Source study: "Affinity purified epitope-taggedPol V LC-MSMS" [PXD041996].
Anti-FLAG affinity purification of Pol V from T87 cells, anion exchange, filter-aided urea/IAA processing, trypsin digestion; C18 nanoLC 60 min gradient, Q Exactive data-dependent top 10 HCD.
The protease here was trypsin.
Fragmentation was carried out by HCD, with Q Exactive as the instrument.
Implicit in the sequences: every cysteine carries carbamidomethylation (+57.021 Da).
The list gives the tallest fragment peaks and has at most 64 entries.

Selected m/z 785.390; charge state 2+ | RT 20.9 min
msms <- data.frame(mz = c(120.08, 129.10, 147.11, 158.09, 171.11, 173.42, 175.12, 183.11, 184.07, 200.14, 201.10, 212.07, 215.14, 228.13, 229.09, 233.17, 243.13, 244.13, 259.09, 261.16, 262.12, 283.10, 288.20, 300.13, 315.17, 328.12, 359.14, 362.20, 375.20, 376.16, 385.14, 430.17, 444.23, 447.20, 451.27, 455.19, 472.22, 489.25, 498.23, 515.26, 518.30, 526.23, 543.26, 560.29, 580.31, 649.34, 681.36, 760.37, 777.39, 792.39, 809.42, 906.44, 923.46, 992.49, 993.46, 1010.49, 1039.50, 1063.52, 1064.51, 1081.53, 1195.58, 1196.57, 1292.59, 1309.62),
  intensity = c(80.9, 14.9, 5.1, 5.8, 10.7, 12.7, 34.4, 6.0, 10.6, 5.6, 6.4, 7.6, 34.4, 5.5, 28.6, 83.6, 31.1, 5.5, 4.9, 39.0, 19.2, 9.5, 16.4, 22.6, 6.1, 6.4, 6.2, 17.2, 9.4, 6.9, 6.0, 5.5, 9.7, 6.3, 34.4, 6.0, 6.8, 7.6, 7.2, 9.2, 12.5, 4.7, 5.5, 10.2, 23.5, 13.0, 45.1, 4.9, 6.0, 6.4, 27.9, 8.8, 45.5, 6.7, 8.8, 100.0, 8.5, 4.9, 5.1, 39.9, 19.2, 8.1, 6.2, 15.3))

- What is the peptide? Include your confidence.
  LFNNASNQTEYLR
Assignment confidence: 0.99

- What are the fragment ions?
  y8 1010.49; a2 233.17; immonium F 120.08; y7 923.46; y5 681.36; y9 1081.53; b2 261.16; y3 451.27; y1 175.12; NN internal 229.09; y6 809.42; y4 580.31; NNA internal 300.13; y10 1195.58; FN internal 262.12; y2 288.20; y11 1309.62; b5 560.29; b3 375.20; y8-17 993.46; y7-17 906.44; b4 489.25; FNN internal 376.16; b4-17 472.22; y8-18 992.49; NN-28 internal 201.10; y6-17 792.39; FNNA internal 447.20; y11-17 1292.59; y1-17 158.09; b5-17 543.26; y9-17 1064.51; y9-18 1063.52

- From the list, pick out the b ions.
  b2, b3, b4 and b5.

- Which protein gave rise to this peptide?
  Mediator of RNA polymerase II transcription subunit 15a-like protein (At1g15790, A0A1P8AV92), residues 53 to 65; the same sequence is also encoded elsewhere (other genes: 3).

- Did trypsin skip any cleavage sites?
  None were missed.

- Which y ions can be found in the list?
  y1, y2, y3, y4, y5, y6, y7, y8, y9, y10 and y11.